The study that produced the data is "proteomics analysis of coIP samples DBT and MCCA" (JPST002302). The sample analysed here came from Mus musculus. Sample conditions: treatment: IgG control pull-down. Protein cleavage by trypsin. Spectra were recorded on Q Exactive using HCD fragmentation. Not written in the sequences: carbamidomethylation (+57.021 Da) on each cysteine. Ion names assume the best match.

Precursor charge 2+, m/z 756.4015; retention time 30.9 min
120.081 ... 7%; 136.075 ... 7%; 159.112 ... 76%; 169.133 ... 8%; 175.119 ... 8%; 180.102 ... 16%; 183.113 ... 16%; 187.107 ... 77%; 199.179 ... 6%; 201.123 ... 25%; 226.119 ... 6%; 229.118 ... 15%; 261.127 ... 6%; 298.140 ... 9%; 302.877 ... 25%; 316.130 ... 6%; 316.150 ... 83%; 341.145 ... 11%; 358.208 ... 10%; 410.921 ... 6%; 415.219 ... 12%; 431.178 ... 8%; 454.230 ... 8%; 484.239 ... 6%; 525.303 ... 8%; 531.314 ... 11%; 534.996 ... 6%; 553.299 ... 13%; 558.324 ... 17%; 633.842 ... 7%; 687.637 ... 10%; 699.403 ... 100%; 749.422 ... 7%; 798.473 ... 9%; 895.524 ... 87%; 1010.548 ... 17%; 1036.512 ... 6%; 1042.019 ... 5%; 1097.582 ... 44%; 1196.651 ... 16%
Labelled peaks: 159.112 a2 | 187.107 b2 | 201.123 internal VE-CO | 226.119 internal PAG | 229.118 internal VE | 298.140 b3-H2O | 316.150 b3 | 341.145 internal PAGD | 415.219 b4 | 431.178 internal EVSD | 454.230 internal PAGDL | 484.239 b5-H2O | 531.314 y5 | 553.299 internal PAGDLV | 699.403 y7 | 798.473 y8 | 895.524 y9 | 1010.548 y10 | 1097.582 y11 | 1196.651 y12
Potential peptides:
#1 SVEVSDPVPAGDLVK (confident)
Formula: C66H110N16O24 | Monoisotopic mass: 1510.7879 Da | Explained intensity: 77% | Bonds covered: 8 of 14 | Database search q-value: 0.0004 | Source protein: Protein-glutamine gamma-glutamyltransferase 2 (Tgm2, P21981) | Residues: 634-648 | Protein's organism: Mus musculus | Measured neutral mass: 1510.788 Da | Stretches of unproven order: S1-V2, P9-A10, G11-K15